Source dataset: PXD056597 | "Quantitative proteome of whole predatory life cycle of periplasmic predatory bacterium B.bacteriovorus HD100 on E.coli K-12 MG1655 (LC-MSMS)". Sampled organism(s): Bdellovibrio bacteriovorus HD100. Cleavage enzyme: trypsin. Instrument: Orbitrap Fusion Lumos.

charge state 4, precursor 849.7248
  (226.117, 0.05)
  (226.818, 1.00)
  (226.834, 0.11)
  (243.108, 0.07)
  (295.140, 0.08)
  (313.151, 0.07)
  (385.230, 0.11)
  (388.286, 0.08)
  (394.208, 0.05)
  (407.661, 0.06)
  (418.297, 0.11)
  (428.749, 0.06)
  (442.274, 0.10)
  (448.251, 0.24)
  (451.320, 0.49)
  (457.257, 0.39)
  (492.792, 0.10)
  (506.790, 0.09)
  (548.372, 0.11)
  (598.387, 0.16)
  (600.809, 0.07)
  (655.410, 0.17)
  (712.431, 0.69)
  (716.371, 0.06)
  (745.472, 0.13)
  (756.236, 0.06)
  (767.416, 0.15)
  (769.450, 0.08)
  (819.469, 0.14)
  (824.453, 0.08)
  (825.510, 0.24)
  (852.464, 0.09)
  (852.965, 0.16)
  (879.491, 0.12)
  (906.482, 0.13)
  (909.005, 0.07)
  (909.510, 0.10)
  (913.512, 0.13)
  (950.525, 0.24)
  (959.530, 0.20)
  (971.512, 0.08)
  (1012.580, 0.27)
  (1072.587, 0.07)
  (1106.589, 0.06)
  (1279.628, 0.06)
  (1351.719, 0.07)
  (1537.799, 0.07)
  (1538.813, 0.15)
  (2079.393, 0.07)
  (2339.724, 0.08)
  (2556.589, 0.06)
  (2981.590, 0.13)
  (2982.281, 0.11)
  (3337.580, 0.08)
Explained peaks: y1 +K[TMTpro] at 451.320; y2 +F at 598.387; y3 +G at 655.410; y4 +G at 712.431; y5 +L at 825.510; b1 +[TMTpro]-H at 442.274; b4 +LVD at 769.450; b4^2+ at 385.230; b5^2+ +S at 428.749; b6 +G at 913.512; b6^2+ at 457.257; b7 +V at 1012.580; b7^2+ at 506.790; b12^2+ at 767.416; b14^2+ +LG at 852.464; b15^2+ +L at 909.005; b16^2+ +T at 959.530; b6-H2O^2+ at 448.251; b16-H2O^2+ at 950.525; b19-H2O^2+ at 1106.589; int. PQ at 226.117; int. NQ at 243.108; int. PQS-H2O at 295.140; int. PQS at 313.151; b14^2+ isotope at 852.965; b15^2+ isotope at 909.510
Peptide call: [TMTpro]-HLVDSGVPVMGHLGLTPQSVNQLGGFK[TMTpro]
How sure: 99%
Modified residues: a TMTpro tag on the N-terminus and a TMTpro tag on K27; Elemental formula: C140[13C]14H249N37[15N]4O42S; Calculated mass: 3394.8681 Da; Precursor error: +0.6 ppm; Bond coverage: 14 of 26; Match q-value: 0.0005; From protein: 3-methyl-2-oxobutanoate hydroxymethyltransferase (panB, Q6MHI3); Location: 124-150